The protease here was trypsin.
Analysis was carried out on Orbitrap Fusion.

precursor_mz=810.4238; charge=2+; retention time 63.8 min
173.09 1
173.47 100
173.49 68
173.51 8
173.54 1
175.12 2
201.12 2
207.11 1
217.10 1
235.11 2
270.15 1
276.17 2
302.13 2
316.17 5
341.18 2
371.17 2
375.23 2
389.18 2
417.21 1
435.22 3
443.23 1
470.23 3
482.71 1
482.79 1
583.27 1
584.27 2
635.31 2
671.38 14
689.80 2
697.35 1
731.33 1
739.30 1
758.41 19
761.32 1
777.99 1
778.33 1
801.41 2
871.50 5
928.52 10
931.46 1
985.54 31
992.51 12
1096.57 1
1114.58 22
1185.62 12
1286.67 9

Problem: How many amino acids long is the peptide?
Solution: The peptide has 16 residues.

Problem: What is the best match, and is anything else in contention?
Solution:
1. FSVTAEGGLSPAQVTR (confident, 99%)

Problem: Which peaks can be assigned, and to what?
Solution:
- int(TA), 173.09
- y_1, 175.12
- int(VT), 201.12
- a_2, 207.11
- b_2-H2O, 217.10
- b_2, 235.11
- y_2, 276.17
- int(TAE), 302.13
- b_3-H2O, 316.17
- y_3, 375.23
- b_4-H2O, 417.21
- b_4, 435.22
- b_6, 635.31
- y_6, 671.38
- b_8-H2O, 731.33
- y_7, 758.41
- parent-H2O^2, 801.41
- y_8, 871.50
- y_9, 928.52
- y_10, 985.54
- y_11-H2O, 1096.57
- y_11, 1114.58
- y_12, 1185.62
- y_13, 1286.67